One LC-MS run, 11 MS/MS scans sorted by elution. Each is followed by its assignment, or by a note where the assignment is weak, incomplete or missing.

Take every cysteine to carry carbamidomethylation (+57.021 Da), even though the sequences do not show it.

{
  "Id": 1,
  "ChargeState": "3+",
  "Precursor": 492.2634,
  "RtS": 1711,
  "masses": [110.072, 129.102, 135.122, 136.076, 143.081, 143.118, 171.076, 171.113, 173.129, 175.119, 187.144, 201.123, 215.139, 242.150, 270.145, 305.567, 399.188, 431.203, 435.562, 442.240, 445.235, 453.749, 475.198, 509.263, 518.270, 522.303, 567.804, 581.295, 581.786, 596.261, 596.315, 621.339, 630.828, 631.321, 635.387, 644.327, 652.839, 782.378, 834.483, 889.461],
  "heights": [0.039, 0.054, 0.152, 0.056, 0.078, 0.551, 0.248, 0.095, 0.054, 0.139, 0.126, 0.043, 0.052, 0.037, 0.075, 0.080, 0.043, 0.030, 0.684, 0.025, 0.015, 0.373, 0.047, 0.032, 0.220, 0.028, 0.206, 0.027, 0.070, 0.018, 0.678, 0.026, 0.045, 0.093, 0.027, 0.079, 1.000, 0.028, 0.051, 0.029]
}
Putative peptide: GLP(ox)GVEGPRGPP(ox)GPR
P(correct): 65%
Peak identities: 143.081: int(P(ox)G-CO); 143.118: a2; 171.076: int(P(ox)G); 171.113: b2; 175.119: y1; 270.145: int(P(ox)GV); 399.188: int(P(ox)GVE); 435.562: y13^3+; 442.240: y4; 445.235: y9-NH3^2+; 453.749: y9^2+; 509.263: y10-H2O^2+; 518.270: y10^2+; 567.804: y11^2+; 596.315: y6; 644.327: y13-NH3^2+; 652.839: y13^2+; 889.461: y9-NH3

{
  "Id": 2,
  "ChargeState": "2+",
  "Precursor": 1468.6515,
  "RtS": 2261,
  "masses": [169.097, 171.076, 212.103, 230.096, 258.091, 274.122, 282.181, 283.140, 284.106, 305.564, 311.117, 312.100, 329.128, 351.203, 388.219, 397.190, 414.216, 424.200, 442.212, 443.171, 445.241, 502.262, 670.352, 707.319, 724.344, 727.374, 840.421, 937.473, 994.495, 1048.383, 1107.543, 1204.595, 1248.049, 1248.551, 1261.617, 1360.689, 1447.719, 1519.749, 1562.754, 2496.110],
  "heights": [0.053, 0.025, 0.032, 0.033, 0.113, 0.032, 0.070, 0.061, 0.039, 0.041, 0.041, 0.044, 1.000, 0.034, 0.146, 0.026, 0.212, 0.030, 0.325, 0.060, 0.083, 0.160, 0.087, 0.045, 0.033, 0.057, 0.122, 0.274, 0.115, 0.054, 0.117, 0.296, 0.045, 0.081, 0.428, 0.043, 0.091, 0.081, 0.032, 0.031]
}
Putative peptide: CPALPNACTCTQDSVGPP(ox)GPP(ox)GPAGGP(ox)GAK
P(correct): 75%
Peak identities: 169.097: int(PA); 171.076: int(P(ox)G); 212.103: int(PN); 230.096: a2; 258.091: b2; 282.181: int(PAL); 283.140: int(PNA); 311.117: b3-H2O; 329.128: b3; 388.219: y4; 414.216: a4; 424.200: b4-H2O; 442.212: b4; 443.171: int(PNAC); 445.241: y5; 502.262: y6; 670.352: y8; 707.319: b7-NH3; 724.344: b7; 727.374: y9; 840.421: y10; 937.473: y11; 994.495: y12; 1107.543: y13; 1204.595: y14; 1248.049: y26^2+; 1248.551: y26^2+ isotope; 1261.617: y15; 1360.689: y16; 1447.719: y17; 1562.754: y18

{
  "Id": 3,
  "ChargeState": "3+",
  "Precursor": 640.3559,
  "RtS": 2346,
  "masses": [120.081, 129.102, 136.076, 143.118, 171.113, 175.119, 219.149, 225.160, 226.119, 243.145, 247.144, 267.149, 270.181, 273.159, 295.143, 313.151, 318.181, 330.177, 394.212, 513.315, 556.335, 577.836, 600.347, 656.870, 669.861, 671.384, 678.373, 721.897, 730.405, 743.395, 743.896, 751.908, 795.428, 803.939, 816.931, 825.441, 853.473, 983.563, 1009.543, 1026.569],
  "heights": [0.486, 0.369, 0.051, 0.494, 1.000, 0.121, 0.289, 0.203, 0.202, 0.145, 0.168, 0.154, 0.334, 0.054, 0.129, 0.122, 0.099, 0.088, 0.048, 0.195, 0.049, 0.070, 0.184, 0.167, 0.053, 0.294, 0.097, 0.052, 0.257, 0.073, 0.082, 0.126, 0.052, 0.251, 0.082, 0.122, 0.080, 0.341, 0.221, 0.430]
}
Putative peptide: VAVFFSNKPTR(cit)ASPQLR
P(correct): 90%
Calculated mass: 1918.0425 Da
Order not shown by the fragments: V1-A2, S6-N7, P9-R11, P14-L16
Peak identities: 120.081: imm F; 143.118: a2; 171.113: b2; 175.119: y1; 219.149: int(VF-CO); 226.119: int(PQ); 243.145: int(NK); 247.144: int(VF); 267.149: int(FF-CO); 270.181: b3; 295.143: int(FF); 313.151: int(SPQ); 318.181: int(AVF); 330.177: int(SNK); 394.212: int(VFF); 513.315: y4; 577.836: y10^2+; 600.347: y5; 669.861: y12-NH3^2+; 671.384: y6; 678.373: y12^2+; 743.395: b14-H2O^2+; 743.896: b14-H2O^2+ isotope; 751.908: y13^2+; 816.931: y14-NH3^2+; 825.441: y14^2+; 1009.543: y9-NH3; 1026.569: y9

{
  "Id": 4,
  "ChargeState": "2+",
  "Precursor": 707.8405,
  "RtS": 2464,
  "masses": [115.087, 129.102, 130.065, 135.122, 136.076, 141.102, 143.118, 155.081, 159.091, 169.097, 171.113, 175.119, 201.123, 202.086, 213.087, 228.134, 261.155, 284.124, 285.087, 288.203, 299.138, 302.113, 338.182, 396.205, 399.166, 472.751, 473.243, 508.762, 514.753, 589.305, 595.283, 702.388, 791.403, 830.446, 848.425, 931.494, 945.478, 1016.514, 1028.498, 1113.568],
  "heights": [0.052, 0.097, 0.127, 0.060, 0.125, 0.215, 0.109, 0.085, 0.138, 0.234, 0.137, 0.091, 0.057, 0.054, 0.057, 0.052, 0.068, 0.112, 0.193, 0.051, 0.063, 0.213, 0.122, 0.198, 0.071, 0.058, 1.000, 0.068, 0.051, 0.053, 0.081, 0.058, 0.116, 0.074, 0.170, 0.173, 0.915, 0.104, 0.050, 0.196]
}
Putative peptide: WDPAPGPVQQ(deam)YR
P(correct): 60%
Alternative assignments: WDPAPGPVQ(deam)QYR - 35%
The site of the modification is ambiguous.
Peak identities, assuming the first: 136.076: imm Y; 141.102: int(PA-CO); 155.081: int(PG); 159.091: imm W; 169.097: int(PA); 175.119: y1; 213.087: int(DP); 228.134: int(VQ); 284.124: int(DPA); 302.113: b2; 338.182: y2; 396.205: y6^2+; 399.166: b3; 473.243: y8^2+; 508.762: y9^2+; 595.283: y4; 791.403: y6; 848.425: y7; 945.478: y8; 1016.514: y9; 1113.568: y10

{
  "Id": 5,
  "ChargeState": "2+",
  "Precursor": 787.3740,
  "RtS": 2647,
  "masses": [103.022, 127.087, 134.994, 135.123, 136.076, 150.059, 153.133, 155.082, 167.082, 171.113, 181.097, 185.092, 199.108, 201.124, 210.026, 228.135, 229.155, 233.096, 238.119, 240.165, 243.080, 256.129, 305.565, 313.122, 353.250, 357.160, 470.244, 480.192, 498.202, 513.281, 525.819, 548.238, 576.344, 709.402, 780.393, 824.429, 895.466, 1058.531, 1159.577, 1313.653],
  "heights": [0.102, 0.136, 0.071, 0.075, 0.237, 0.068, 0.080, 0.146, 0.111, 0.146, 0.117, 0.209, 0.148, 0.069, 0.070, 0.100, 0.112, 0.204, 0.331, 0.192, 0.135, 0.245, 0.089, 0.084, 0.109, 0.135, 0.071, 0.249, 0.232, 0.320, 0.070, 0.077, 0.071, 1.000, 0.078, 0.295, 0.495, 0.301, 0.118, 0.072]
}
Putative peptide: EMGPTYADPVCLSK(+6)
P(correct): 99%
Calculated mass: 1572.7259 Da
Order not shown by the fragments: E1-M2, G3-P4, P9-V10
Peak identities: 127.087: int(GP-CO); 135.123: y1-H2O; 136.076: imm Y; 153.133: y1; 155.082: int(GP); 171.113: int(PT-CO); 181.097: int(PT-H2O); 199.108: int(PT); 201.124: int(LS); 233.096: a2; 238.119: int(GPT-H2O); 240.165: y2; 243.080: b2-H2O; 256.129: int(GPT); 353.250: y3; 357.160: int(PVC); 470.244: int(PVCL); 498.202: b5-H2O; 513.281: y4; 548.238: int(PTYAD); 709.402: y6; 824.429: y7; 895.466: y8; 1058.531: y9; 1159.577: y10; 1313.653: y12

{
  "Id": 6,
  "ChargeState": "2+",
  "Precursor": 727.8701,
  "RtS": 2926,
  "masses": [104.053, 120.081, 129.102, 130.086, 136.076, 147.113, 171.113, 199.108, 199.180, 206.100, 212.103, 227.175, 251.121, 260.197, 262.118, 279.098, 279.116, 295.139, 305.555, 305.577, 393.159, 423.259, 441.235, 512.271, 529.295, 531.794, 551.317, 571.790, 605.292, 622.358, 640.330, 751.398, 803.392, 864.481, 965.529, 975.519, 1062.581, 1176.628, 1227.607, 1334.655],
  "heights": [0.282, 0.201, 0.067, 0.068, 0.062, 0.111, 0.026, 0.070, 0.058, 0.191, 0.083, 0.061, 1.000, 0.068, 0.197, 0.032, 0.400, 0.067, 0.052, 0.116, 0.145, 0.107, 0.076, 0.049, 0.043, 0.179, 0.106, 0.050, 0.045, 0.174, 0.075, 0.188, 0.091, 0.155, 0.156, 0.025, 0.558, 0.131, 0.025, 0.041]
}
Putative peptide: MFNPTLEAQYIK
P(correct): 99%
Calculated mass: 1453.7275 Da
Peptide ends: one end was not made by the enzyme
Order not shown by the fragments: M1-F2
Peak identities: 104.053: imm M; 120.081: imm F; 129.102: y1-H2O; 130.086: y1-NH3; 136.076: imm Y; 147.113: y1; 171.113: int(PT-CO); 199.108: int(PT); 212.103: int(NP); 251.121: a2; 260.197: y2; 262.118: int(FN); 279.116: b2; 393.159: b3; 423.259: y3; 441.235: int(PTLE); 512.271: int(PTLEA); 531.794: y9^2+; 551.317: y4; 622.358: y5; 640.330: int(PTLEAQ); 751.398: y6; 864.481: y7; 965.529: y8; 1062.581: y9; 1176.628: y10

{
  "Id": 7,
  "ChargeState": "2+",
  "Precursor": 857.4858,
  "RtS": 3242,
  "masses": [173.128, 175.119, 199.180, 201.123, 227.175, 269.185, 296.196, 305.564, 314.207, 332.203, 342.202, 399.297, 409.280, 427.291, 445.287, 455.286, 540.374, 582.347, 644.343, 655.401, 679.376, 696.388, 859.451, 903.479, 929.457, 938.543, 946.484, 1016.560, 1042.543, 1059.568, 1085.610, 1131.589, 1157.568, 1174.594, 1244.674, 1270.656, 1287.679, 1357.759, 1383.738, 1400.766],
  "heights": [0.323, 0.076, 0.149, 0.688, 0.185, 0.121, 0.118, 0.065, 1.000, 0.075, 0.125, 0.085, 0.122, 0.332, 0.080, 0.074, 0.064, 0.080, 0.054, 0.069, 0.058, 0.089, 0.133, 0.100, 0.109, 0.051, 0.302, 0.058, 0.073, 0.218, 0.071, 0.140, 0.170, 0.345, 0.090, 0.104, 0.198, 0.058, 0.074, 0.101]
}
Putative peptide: SLILLDLSYNHLR(cit)R
P(correct): 85%
Calculated mass: 1712.9574 Da
Order not shown by the fragments: S1-L2
Peak identities: 173.128: a2; 175.119: y1; 199.180: int(LI-CO); 201.123: b2; 227.175: int(LI); 296.196: b3-H2O; 314.207: b3; 332.203: y2; 342.202: int(LLD); 399.297: a4; 409.280: b4-H2O; 427.291: b4; 445.287: y3; 455.286: int(ILLD); 540.374: b5; 582.347: y4; 644.343: y10^2+; 655.401: b6; 696.388: y5; 859.451: y6; 929.457: y7-NH3; 946.484: y7; 1042.543: y8-NH3; 1059.568: y8; 1157.568: y9-NH3; 1174.594: y9; 1270.656: y10-NH3; 1287.679: y10; 1383.738: y11-NH3; 1400.766: y11

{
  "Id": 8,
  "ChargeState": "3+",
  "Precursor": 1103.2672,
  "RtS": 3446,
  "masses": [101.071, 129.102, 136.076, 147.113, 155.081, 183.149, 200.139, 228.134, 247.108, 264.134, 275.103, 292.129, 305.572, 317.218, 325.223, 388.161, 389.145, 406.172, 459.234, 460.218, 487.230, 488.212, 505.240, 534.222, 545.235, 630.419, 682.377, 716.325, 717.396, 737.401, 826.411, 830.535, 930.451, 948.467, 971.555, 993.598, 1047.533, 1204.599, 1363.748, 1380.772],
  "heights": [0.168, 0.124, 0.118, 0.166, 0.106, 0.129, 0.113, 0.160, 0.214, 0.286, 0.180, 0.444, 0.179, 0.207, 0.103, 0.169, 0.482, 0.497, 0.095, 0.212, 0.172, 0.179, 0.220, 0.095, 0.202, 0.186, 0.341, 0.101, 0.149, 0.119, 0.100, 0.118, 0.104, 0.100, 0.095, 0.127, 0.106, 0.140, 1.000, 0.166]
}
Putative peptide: QYNVGPLASKYPLRNLQPGSEYTVTLVAVK picked at isotope +2
P(correct): 55%
Alternative assignments: QYNVGPLASKYPLRN(deam)LQPGSEYTVTLVAVK picked at isotope +1 - 25%; QYNVGPLASKYPLRNLQ(deam)PGSEYTVTLVAVK picked at isotope +1 - 5%
The 1 Da shift has two readings: isotope or deamidation.
Peak identities, assuming the first: 101.071: a1; 129.102: y1-H2O; 136.076: imm Y; 147.113: y1; 155.081: int(GP); 200.139: int(NL-CO); 228.134: int(NL); 264.134: a2; 275.103: b2-NH3; 292.129: b2; 317.218: y3; 388.161: b3-H2O; 389.145: b3-NH3; 406.172: b3; 487.230: b4-H2O; 488.212: b4-NH3; 505.240: b4; 534.222: int(PGSEY); 545.235: b5-NH3; 630.419: y6; 682.377: y13^2+; 737.401: y14-H2O^2+; 826.411: b8-NH3; 830.535: y8; 993.598: y9; 1204.599: b11-NH3; 1363.748: y13

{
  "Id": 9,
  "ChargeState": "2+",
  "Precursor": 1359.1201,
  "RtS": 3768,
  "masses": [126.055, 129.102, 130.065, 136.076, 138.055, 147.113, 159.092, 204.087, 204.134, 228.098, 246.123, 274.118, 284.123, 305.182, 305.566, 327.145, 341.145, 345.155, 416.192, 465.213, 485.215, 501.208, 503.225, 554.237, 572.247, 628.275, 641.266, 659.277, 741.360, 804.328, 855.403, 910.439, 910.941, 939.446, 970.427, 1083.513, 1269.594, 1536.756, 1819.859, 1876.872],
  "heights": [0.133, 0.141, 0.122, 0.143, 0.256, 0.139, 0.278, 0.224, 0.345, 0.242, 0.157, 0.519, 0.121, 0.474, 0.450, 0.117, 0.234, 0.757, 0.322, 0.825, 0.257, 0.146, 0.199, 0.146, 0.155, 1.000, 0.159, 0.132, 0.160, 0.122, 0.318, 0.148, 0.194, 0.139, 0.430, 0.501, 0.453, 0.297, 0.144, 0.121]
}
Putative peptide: SWAASSSYGPGEGPIWLDNIYCTGK picked at isotope +1
P(correct): 99%
Calculated mass: 2715.2275 Da
Order not shown by the fragments: S1-W2, S6-G9, P10-E12, G13-I15
Peak identities: 129.102: y1-H2O; 136.076: imm Y; 147.113: y1; 159.092: imm W; 204.134: y2; 246.123: a2; 274.118: b2; 284.123: int(PGE); 305.182: y3; 327.145: b3-H2O; 341.145: int(GPGE); 345.155: b3; 416.192: b4; 465.213: y4; 485.215: b5-H2O; 503.225: b5; 572.247: b6-H2O; 628.275: y5; 659.277: b7-H2O; 741.360: y6; 855.403: y7; 910.439: y16^2+; 910.941: y16^2+ isotope; 970.427: y8; 1083.513: y9; 1269.594: y10; 1536.756: y13; 1819.859: y16

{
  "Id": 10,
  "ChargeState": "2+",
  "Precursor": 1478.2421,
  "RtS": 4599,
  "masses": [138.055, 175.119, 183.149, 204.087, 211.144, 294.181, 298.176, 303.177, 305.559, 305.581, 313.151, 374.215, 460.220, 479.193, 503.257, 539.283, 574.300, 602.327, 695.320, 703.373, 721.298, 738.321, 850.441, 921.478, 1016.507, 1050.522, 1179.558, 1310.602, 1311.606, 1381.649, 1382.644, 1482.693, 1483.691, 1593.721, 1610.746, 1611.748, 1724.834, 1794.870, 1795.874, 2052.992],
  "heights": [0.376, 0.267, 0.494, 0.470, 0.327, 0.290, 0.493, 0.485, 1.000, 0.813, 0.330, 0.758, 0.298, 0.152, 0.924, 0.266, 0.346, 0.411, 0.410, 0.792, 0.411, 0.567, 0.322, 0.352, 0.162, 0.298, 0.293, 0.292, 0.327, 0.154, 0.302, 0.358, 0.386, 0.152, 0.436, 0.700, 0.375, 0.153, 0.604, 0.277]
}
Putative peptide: ITPLSTGTMSGLAIQTAMEEAFTVEAGAR picked at isotope +2
P(correct): 95%
Calculated mass: 2952.4573 Da
Order not shown by the fragments: I1-L12, A13-I14, G27-A28
Peak identities: 175.119: y1; 183.149: int(PL-CO); 211.144: int(PL); 294.181: b3-H2O; 298.176: int(PLS); 303.177: y3; 374.215: y4; 503.257: y5; 602.327: y6; 703.373: y7; 850.441: y8; 921.478: y9; 1050.522: y10; 1179.558: y11; 1310.602: y12; 1311.606: y12 isotope; 1381.649: y13; 1382.644: y13 isotope; 1482.693: y14; 1483.691: y14 isotope; 1593.721: y15-NH3; 1610.746: y15; 1611.748: y15 isotope; 1794.870: y17; 1795.874: y17 isotope

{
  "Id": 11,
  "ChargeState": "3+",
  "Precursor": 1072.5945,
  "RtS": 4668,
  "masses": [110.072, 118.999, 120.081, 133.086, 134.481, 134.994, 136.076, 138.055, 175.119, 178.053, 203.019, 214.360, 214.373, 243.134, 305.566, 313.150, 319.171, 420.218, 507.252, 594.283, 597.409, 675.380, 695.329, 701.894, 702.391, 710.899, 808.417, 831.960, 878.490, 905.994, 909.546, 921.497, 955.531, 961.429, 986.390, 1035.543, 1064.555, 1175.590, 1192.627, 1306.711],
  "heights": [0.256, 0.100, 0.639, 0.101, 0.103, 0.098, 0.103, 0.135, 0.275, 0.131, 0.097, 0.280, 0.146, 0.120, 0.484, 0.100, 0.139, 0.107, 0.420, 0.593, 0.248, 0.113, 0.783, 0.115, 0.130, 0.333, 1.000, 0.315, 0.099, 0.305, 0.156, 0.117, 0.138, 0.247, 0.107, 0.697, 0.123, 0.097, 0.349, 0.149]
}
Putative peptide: RLTLLGGPTPNTGAALEFVLRN(deam)ILTSSTGSR picked at isotope +2
P(correct): 45%
Alternative assignments: RLTLLGGPTPNTGAALEFVLRNILTSSTGSR picked at isotope +3 - 40%; RLTLLGGPTPN(deam)TGAALEFVLRNILTSSTGSR picked at isotope +2 - 5%
The 1 Da shift has two readings: isotope or deamidation.
Peak identities, assuming the first: 120.081: imm F; 175.119: y1; 243.134: int(LE); 313.150: int(TPN); 319.171: y3; 420.218: y4; 507.252: y5; 594.283: y6; 597.409: b5; 675.380: b14^2+; 695.329: y7; 701.894: b15-H2O^2+; 702.391: b15-NH3^2+; 710.899: b15^2+; 808.417: y8; 831.960: b17^2+; 909.546: b9; 921.497: y9; 1175.590: y11-NH3; 1192.627: y11

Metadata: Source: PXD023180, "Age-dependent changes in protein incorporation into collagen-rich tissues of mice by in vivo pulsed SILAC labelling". Sampled organism(s): Mus musculus. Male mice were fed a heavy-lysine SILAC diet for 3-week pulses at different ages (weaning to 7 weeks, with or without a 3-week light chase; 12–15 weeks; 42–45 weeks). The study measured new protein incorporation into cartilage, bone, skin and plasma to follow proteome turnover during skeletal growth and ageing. Recorded for this sample: treatment: pulsed SILAC heavy lysine diet. The digestion used trypsin. Fragmentation by HCD.